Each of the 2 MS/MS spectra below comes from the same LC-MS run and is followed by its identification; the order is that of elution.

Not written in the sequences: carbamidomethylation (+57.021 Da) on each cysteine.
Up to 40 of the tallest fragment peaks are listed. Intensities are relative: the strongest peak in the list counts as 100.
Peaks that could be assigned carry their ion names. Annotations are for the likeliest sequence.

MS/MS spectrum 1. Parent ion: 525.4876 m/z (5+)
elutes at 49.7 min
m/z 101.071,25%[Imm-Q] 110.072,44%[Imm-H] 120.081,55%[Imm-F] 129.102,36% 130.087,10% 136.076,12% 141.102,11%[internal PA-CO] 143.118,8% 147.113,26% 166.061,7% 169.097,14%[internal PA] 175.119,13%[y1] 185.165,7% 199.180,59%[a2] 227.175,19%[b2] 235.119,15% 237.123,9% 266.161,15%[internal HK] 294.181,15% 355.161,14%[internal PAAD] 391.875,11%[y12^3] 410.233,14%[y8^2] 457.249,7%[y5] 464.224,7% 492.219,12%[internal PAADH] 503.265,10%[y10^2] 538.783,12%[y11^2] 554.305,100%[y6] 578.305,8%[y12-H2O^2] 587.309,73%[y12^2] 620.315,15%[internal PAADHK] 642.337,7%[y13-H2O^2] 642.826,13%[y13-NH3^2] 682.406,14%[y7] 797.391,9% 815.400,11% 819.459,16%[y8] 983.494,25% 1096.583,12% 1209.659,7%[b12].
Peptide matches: {"LLSGVLFHSSPALQPAADHKPGPGAR": "good"}
Modified residues: none | Calculated mass: 2622.4031 Da | Species: Homo sapiens | Neutral mass: 2622.402 Da

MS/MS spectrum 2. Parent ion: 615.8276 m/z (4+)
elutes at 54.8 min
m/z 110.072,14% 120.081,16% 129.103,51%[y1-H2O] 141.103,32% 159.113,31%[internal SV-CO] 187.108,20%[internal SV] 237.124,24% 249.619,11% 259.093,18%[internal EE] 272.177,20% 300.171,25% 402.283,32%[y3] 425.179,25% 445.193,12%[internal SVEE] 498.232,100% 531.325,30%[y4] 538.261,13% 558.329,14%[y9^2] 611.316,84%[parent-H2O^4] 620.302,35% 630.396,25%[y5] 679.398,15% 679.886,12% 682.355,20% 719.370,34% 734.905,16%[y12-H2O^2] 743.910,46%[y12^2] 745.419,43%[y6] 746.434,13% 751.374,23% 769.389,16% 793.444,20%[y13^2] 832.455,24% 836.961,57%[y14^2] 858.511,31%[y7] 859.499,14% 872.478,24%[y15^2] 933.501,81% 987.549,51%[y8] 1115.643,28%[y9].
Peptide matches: {"(+42.01)-M(+15.99)VNSNLASVEELKEIDVEVRK": "good"}
Modified residues: acetylation on the N-terminus and oxidation on M1 | Calculated mass: 2459.2578 Da | Species: Homo sapiens | Neutral mass: 2459.281 Da

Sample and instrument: The specimen is from Homo sapiens. Protease: trypsin. Fragmentation mode: HCD.